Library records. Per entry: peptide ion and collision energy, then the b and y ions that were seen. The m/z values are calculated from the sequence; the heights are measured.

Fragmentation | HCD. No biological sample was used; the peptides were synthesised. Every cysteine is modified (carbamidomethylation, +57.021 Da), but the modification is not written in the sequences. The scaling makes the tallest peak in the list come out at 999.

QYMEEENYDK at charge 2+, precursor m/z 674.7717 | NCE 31
147.11 819 y1
262.14 567 y2
292.13 135 b2
425.20 319 y3
539.25 536 y4
668.29 497 y5
797.33 847 y6
926.37 999 y7
1057.41 964 y8
1220.48 144 y9

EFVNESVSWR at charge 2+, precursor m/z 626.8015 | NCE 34
175.12 186 y1
277.12 425 b2
361.20 107 y2
376.19 23 b3
439.21 5 y7 2+
448.23 390 y3
488.75 3 y8 2+
490.23 13 b4
547.30 233 y4
619.27 8 b5
634.33 691 y5
763.37 381 y6
877.42 999 y7
976.48 496 y8
1123.55 13 y9

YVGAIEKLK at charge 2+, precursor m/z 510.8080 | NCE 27
147.11 29 y1
260.20 12 y2
263.14 258 b2
315.71 6 y5 2+
320.16 51 b3
351.23 5 y6 2+
379.74 80 y7 2+
388.29 26 y3
391.20 34 b4
429.28 84 y8 2+
504.28 5 b5
517.33 44 y4
630.42 81 y5
633.32 9 b6
701.46 37 y6
758.48 999 y7
761.42 9 b7
857.55 77 y8
874.50 16 b8

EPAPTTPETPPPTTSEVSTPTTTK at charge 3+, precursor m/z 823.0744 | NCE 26
547.31 457 y5
597.29 400 b6
648.36 142 y6
723.87 650 y14 2+
735.39 638 y7
772.40 753 y15 2+
822.92 209 y16 2+
823.38 955 b8
834.46 486 y8
924.43 999 b9
963.50 199 y9
1021.48 138 b10
1050.53 210 y10
1151.58 180 y11
1349.68 362 y13
1446.73 257 y14

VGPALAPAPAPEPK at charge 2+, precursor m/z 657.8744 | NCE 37
147.11 153 y1
157.10 46 b2
244.17 683 y2
254.15 173 b3
325.19 168 b4
355.20 60 y7 2+
373.21 16 y3
403.72 39 y8 2+
438.27 56 b5
470.26 801 y4
509.31 50 b6
541.30 70 y5
638.35 770 y6
709.39 156 y7
806.44 999 y8
877.48 461 y9
990.56 139 y10
1061.60 53 y11

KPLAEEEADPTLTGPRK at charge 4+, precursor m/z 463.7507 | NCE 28
147.11 10 y1
226.15 67 b2
270.16 9 b5 2+
279.67 14 y5 2+
290.51 85 y8 3+
328.85 29 y9 3+
334.68 17 b6 2+
336.21 23 y6 2+
339.24 105 b3
386.74 47 y7 2+
399.21 28 b7 2+
400.27 26 y3
410.28 194 b4
435.26 999 y8 2+
457.29 107 y4
492.24 10 b9 2+
492.78 231 y9 2+
528.30 246 y10 2+
539.32 255 b5
558.34 202 y5
575.30 8 y16 3+
592.82 133 y11 2+
657.34 35 y12 2+
668.36 212 b6
671.42 113 y6
772.47 74 y7
797.40 116 b7
868.44 17 b8
869.52 102 y8
983.47 9 b9
984.55 9 y9

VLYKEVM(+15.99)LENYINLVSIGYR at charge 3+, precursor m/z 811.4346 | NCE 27
175.12 40 y1
213.16 177 b2
338.18 62 y2
376.22 28 b3
395.20 270 y3
440.24 72 b7 2+
461.26 15 y8 2+
496.78 36 b8 2+
504.32 17 b4
508.29 128 y4
517.80 13 y9 2+
561.30 78 b9 2+
595.32 698 y5
618.32 255 b10 2+
633.36 57 b5
694.39 675 y6
699.85 543 b11 2+
732.43 110 b6
756.39 47 b12 2+
807.47 253 y7
813.42 87 b13 2+
869.96 249 b14 2+
879.46 165 b7
921.52 999 y8
992.55 106 b8
1034.60 299 y9
1110.57 29 y18 2+
1121.59 132 b9
1197.66 62 y10
1235.63 158 b10
1311.71 97 y11
1398.70 117 b11
1511.78 31 b12
1738.91 14 b14